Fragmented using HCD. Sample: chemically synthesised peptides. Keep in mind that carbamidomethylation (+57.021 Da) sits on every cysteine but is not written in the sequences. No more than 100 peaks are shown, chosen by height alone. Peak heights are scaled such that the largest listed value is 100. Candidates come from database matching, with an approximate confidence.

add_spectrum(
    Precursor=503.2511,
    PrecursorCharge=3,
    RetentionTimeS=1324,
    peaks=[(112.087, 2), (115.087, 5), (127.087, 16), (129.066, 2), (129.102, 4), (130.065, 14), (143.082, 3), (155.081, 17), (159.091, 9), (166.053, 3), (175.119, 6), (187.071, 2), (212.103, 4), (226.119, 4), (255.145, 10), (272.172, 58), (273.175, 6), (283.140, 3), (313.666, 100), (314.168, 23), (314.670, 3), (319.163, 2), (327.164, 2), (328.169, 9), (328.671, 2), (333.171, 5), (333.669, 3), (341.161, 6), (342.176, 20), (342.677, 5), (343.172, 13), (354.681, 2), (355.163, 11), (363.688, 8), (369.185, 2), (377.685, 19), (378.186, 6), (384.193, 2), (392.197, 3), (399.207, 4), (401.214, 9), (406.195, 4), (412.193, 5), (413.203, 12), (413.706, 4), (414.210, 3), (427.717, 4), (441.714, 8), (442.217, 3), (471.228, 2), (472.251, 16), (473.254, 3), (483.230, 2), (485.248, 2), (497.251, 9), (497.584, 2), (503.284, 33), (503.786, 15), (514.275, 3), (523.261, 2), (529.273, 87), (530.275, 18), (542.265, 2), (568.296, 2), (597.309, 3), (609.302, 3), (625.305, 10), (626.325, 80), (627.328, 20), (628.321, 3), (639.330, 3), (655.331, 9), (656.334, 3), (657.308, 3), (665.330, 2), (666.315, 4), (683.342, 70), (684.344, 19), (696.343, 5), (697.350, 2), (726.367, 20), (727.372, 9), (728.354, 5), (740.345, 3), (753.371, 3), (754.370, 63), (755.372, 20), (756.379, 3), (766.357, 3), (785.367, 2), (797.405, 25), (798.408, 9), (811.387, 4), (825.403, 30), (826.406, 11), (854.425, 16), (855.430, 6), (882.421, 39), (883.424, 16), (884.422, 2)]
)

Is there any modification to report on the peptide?
No, nothing to report.

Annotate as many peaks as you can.
y6++ = 313.666; y5 = 529.273; y6 = 626.325; y7 = 683.342; b7 = 754.370; y2 = 272.172; b9 = 882.421; b8 = 825.403; a8 = 797.405; y6++ M+1 = 314.168; y7++ = 342.176; b7 M+1 = 755.372; y6 M+1 = 627.328; a7 = 726.367; b7++ = 377.685; y7 M+1 = 684.344; y5 M+1 = 530.275; int PG = 155.081; b9 M+1 = 883.424; y4 = 472.251; int PG-CO = 127.087; a9 = 854.425; b3 = 343.172; b8++ = 413.203; int PGAE = 355.163; b8 M+1 = 826.406; y2-NH3 = 255.145; a8 M+1 = 798.408; a7 M+1 = 727.372; imm W = 159.091; y3 = 401.214; b5 = 497.251; b9++ = 441.714; y2 M+1 = 273.175; int PGW = 341.161; y1 = 175.119; b7++ M+1 = 378.186; a9 M+1 = 855.430; y7++ M+1 = 342.677; y7-H2O++ = 333.171; int AA-CO = 115.087; int AGP = 226.119; y7-NH3 = 666.315; b8++ M+1 = 413.706; b4-NH3++ = 212.103; b9++ M+1 = 442.217; y4 M+1 = 473.254; b8++ M+2 = 414.210; y7-H2O++ M+1 = 333.669; int AGPG = 283.140; b7 M+2 = 756.379; y6-NH3 = 609.302; int AA = 143.082; y6++ M+2 = 314.670; int AG = 129.066; y8-NH3++ = 369.185; b9 M+2 = 884.422; y7-H2O = 665.330; imm R-NH3 = 112.087; b2 = 187.071

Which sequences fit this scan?
GERPGWAAGPGAEPR
ID confidence: high

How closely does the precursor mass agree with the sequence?
The calculated m/z comes out at 503.2515, for an error of -0.9 ppm.